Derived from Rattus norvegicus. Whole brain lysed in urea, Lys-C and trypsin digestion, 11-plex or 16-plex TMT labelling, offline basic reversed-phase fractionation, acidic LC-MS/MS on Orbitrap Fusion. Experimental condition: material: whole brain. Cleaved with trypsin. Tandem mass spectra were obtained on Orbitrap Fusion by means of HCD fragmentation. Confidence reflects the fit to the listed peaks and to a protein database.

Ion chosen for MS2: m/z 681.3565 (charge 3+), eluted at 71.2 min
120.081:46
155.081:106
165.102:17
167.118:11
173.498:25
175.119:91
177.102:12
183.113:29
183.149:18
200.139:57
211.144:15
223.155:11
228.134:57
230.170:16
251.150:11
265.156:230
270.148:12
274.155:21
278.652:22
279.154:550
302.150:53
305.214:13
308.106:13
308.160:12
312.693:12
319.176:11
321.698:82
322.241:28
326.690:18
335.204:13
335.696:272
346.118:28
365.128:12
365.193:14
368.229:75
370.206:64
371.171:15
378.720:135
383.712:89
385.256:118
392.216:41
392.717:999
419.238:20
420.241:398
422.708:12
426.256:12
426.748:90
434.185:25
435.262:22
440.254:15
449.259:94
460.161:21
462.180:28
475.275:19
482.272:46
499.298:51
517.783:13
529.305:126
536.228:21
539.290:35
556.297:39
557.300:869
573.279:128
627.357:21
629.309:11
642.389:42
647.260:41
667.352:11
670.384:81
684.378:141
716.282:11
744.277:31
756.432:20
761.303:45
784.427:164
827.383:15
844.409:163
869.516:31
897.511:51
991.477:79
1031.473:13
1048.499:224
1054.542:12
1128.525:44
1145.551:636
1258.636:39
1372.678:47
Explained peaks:
* 175.119 = y1
* 385.256 = y3
* 499.298 = y4
* 627.357 = y5
* 684.378 = y6
* 844.409 = y7
* 422.708 = y7(2+)
* 991.477 = y8
* 1048.499 = y9
* 1145.551 = y10
* 573.279 = y10(2+)
* 1258.636 = y11
* 1372.678 = y12
* 420.241 = b1
* 557.300 = b2
* 279.154 = b2(2+)
* 670.384 = b3
* 335.696 = b3(2+)
* 784.427 = b4
* 392.717 = b4(2+)
* 897.511 = b5
* 449.259 = b5(2+)
* 368.229 = y3-NH3
* 482.272 = y4-NH3
* 667.352 = y6-NH3
* 827.383 = y7-NH3
* 1031.473 = y9-NH3
* 1128.525 = y10-NH3
* 539.290 = b2-H2O
* 270.148 = b2-H2O(2+)
* 326.690 = b3-H2O(2+)
* 383.712 = b4-H2O(2+)
* 440.254 = b5-H2O(2+)
* 517.783 = b7-NH3(2+)
* 529.305 = a2
* 642.389 = a3
* 756.432 = a4
* 869.516 = a5
* 155.081 = int PG
* 183.149 = int LP-CO
* 200.139 = int IN-CO
* 211.144 = int LP
* 223.155 = int HI-CO
* 228.134 = int IN
* 251.150 = int HI
* 302.150 = int PGF
* 308.106 = int FC[Carbamidomethyl]
* 346.118 = int C[Carbamidomethyl]GQ
* 365.128 = int GFC[Carbamidomethyl]
* 365.193 = int HIN
* 460.161 = int C[Carbamidomethyl]GQN
* 462.180 = int PGFC[Carbamidomethyl]
* 647.260 = int PGFC[Carbamidomethyl]GQ
* 120.081 = imm(F)
* 305.214 = whole tag
Candidate: [TMTpro]-DHINLPGFC[Carbamidomethyl]GQNPLR
How sure: 99%
Modifications: a TMTpro tag on the N-terminus and carbamidomethylation on C9
Calculated monoisotopic mass: 2041.0488 Da
Mass error: -0.6 ppm
Bond coverage: 13 of 14
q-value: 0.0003
Measured neutral mass: 2041.048 Da
Stretches of unproven order: P13-L14